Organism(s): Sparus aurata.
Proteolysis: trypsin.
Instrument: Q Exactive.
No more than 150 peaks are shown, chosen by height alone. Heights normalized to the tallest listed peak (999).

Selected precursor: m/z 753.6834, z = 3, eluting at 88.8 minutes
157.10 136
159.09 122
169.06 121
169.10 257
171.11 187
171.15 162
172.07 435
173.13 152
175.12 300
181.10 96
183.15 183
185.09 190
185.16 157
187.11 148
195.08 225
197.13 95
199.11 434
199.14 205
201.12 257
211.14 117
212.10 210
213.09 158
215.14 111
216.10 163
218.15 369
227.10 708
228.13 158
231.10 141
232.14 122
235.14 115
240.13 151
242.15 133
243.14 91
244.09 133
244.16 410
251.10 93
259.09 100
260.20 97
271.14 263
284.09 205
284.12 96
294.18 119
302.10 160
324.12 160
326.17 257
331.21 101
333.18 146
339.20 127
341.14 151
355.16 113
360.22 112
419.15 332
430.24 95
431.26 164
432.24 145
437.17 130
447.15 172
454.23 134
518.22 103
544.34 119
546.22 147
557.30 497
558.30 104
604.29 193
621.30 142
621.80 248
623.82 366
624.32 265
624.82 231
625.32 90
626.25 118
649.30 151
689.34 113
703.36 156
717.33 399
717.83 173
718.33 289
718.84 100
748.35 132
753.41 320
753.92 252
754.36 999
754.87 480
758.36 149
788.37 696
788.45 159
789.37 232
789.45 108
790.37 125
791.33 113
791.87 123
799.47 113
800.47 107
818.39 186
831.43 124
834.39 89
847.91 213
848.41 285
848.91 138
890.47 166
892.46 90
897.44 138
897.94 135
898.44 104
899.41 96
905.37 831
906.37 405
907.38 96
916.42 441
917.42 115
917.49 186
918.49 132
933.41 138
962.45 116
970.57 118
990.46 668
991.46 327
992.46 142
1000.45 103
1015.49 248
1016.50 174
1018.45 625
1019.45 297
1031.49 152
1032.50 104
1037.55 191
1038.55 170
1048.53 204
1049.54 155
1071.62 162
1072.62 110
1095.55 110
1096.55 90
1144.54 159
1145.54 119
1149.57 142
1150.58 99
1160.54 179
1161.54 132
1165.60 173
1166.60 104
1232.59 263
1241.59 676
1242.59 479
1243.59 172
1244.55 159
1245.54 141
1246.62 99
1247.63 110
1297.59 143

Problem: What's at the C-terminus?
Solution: Arginine, i.e. R.

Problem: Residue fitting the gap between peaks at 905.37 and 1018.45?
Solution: Taking the difference yields 113.08, in agreement with leucine or isoleucine (L/I), residue mass 113.08.

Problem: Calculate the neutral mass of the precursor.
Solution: It is 2258.028 Da, since (m/z − 1.00728) × 3 gives that value.

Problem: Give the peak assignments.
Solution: {"175.12": "y1 +R", "232.14": "y2 +G", "331.21": "y3 +V", "557.30": "y5 +PE", "717.33": "y6 +C[Carbamidomethyl]", "788.37": "y7 +A", "916.42": "y8 +Q", "1015.49": "y9 +V", "1144.54": "y10 +E", "1241.59": "y11 +P", "621.30": "y11++", "791.33": "b7", "905.37": "b8 +N", "1018.45": "b9 +I", "1244.55": "b11 +PE", "899.41": "y8-NH3", "169.06": "b2-H2O", "626.25": "b6-H2O", "1000.45": "b9-H2O", "990.46": "a9", "326.17": "internal-PEV", "454.23": "internal-NIPE", "558.30": "y5 M+1", "718.33": "y6 M+1", "789.37": "y7 M+1", "790.37": "y7 M+2", "906.37": "b8 M+1", "907.38": "b8 M+2", "917.42": "y8 M+1", "991.46": "a9 M+1", "992.46": "a9 M+2", "1016.50": "y9 M+1", "1019.45": "b9 M+1", "1145.54": "y10 M+1", "1242.59": "y11 M+1", "1243.59": "y11 M+2", "1245.54": "b11 M+1"}

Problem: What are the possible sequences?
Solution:
- EGERDGFNIPEVQAC[Carbamidomethyl]PEVGR (0.99)
Likely also present: EEPTMESLQAEIK [z=2] - b2 259.09, y2 260.20, y7 788.45, y8 917.49, y9 1048.53, y10 1149.57